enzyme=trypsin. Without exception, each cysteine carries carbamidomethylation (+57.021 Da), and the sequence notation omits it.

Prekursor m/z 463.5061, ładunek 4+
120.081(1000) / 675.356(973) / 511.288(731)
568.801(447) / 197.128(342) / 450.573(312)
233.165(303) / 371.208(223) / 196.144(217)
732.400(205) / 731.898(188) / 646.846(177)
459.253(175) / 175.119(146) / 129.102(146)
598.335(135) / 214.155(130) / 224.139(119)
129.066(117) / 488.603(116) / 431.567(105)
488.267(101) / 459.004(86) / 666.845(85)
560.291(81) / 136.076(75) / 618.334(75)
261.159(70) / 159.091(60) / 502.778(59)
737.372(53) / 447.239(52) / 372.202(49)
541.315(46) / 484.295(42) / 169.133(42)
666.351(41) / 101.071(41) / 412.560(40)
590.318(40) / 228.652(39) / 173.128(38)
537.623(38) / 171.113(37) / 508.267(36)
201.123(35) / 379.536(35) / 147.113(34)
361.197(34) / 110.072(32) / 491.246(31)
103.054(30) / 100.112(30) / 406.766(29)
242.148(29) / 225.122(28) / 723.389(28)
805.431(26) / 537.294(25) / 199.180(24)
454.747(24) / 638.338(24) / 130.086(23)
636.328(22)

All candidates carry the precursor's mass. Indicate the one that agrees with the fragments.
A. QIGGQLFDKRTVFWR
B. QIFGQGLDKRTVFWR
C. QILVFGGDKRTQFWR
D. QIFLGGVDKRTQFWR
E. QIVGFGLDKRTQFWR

Chosen: D (QIFLGGVDKRTQFWR). Matched b and y ion counts: 6 for A, 8 for B, 12 for C, 20 for D and 12 for E.

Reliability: high
Identified fragments:
m/z 101.071: a1+
m/z 120.081: imm(F)
m/z 159.091: imm(W)
m/z 171.113: int(LG)
m/z 175.119: y1+
m/z 214.155: a2+
m/z 224.139: b2-H2O+
m/z 225.122: b2-NH3+
m/z 233.165: int(IF-CO)
m/z 242.148: b2+
m/z 261.159: int(IF)
m/z 361.197: y2+
m/z 371.208: b3-H2O+
m/z 379.536: y8+++
m/z 412.560: y9+++
m/z 431.567: y10+++
m/z 447.239: y6++
m/z 450.573: y11+++
m/z 459.004: precursor-H2O++++
m/z 459.253: precursor-NH3++++
m/z 484.295: b4-H2O+
m/z 488.267: y12+++
m/z 488.603: y12+++ iso1
m/z 491.246: y3-NH3+
m/z 502.778: y7-NH3++
m/z 508.267: y3+
m/z 511.288: y7++
m/z 537.294: y13+++
m/z 541.315: b5-H2O+
m/z 560.291: y8-NH3++
m/z 568.801: y8++
m/z 598.335: b6-H2O+
m/z 618.334: y9++
m/z 636.328: y4+
m/z 638.338: y10-NH3++
m/z 646.846: y10++
m/z 666.351: y11-H2O++
m/z 666.845: y11-NH3++
m/z 675.356: y11++
m/z 723.389: y12-NH3++
m/z 731.898: y12++
m/z 732.400: y12++ iso1
m/z 737.372: y5+
m/z 805.431: y13++